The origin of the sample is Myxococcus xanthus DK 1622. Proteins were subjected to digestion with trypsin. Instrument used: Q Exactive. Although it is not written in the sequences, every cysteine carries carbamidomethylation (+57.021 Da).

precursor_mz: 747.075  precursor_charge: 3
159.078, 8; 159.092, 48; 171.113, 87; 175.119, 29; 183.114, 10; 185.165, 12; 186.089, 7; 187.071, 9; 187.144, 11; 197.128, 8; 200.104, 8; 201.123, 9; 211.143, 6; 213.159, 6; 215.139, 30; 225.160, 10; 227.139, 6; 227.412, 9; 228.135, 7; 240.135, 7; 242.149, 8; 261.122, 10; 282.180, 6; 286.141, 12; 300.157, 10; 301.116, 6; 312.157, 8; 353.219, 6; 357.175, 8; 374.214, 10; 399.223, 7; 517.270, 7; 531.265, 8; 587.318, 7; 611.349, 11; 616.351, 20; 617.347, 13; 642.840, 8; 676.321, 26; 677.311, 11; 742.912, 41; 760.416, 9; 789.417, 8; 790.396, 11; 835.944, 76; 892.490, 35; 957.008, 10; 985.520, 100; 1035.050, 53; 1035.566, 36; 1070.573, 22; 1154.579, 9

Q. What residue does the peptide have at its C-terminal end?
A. R, arginine.

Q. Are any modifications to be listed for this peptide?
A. No, none to report.

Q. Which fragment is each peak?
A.
  175.119 y1
  531.265 y4
  642.840 y10^2
  742.912 y12^2
  835.944 y13^2
  892.490 y14^2
  957.008 y15^2
  985.520 y16^2
  1035.050 y17^2
  1070.573 y18^2
  171.113 b2
  1154.579 y9-NH3
  183.114 internal SL-H2O
  187.071 internal GE
  201.123 internal SL
  228.135 internal AVG
  286.141 internal VGE
  300.157 internal GEL
  357.175 internal AVGE
  399.223 internal VGEL
  159.092 Imm-W

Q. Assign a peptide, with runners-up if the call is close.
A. VAVGELWSLIARQWVNQNR - 99%

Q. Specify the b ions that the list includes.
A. b2.